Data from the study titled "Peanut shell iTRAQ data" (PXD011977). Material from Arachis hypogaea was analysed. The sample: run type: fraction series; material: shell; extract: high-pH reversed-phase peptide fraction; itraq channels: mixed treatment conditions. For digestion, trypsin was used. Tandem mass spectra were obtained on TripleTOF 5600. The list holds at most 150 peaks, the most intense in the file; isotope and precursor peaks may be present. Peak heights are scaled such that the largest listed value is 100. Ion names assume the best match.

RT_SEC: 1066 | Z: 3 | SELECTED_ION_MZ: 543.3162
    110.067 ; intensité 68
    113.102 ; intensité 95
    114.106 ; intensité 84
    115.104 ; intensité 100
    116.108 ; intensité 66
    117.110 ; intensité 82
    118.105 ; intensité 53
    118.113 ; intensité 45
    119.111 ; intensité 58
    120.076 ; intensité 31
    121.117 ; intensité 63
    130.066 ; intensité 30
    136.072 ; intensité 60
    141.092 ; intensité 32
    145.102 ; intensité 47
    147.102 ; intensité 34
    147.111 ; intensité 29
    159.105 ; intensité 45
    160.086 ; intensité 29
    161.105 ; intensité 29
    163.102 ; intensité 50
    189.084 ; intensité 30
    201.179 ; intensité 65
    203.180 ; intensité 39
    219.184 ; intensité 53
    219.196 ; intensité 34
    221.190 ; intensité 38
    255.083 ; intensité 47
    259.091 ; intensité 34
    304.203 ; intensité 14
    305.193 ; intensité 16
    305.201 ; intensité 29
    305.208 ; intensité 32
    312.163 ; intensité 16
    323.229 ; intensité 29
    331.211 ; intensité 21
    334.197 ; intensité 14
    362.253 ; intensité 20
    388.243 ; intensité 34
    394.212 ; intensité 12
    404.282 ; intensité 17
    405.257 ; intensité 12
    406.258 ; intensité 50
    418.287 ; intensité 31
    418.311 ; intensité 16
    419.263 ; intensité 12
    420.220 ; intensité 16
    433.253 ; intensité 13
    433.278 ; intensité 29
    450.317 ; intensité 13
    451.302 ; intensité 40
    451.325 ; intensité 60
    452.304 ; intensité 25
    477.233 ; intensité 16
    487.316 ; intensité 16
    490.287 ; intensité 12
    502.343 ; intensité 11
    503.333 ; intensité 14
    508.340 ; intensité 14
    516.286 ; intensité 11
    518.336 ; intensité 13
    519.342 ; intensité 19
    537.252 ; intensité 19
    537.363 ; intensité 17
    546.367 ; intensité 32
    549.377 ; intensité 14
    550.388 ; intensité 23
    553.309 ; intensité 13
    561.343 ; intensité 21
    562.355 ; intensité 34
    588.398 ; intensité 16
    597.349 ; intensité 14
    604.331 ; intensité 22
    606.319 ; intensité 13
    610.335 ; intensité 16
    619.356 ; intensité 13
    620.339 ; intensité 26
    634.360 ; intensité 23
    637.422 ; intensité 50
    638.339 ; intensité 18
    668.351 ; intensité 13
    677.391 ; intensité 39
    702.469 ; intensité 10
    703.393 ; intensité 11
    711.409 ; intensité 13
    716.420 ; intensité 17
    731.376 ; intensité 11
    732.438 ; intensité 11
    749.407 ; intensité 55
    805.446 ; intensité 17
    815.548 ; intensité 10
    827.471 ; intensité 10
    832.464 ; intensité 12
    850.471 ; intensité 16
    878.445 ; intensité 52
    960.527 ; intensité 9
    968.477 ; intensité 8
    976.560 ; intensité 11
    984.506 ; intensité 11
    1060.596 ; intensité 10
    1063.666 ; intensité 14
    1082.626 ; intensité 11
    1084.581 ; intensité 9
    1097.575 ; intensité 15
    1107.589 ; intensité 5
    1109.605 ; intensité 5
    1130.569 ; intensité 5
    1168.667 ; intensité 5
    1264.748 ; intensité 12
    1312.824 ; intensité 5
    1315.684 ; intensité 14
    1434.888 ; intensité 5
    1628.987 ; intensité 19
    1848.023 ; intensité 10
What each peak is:
451.325,y1 +K[iTRAQ8plex]
550.388,y2 +V
637.422,y3 +S
1109.605,y7
406.258,b1 +[iTRAQ8plex]-T
519.342,b2 +L
634.360,b3 +N[Deamidated]
749.407,b4 +D
878.445,b5 +E
976.560,y6-H2O
731.376,b4-H2O
113.102,reporter
114.106,reporter
115.104,reporter
116.108,reporter
117.110,reporter
118.105,reporter
118.113,reporter
119.111,reporter
121.117,reporter
Proposed sequence: [iTRAQ8plex]-TLN[Deamidated]DELSVK[iTRAQ8plex]
Certainty: 0.98
Runners-up: none
Modified residues: an iTRAQ 8-plex tag on the N-terminus, deamidation on N3 and an iTRAQ 8-plex tag on K9
Molecular formula: C57[13C]14H122N16[15N]2O24
Calculated monoisotopic mass: 1626.9290 Da
Precursor error: -1.4 ppm
Matched intensity: 33%
Cleavages seen: 8 of 8
Measured neutral mass: 1626.927 Da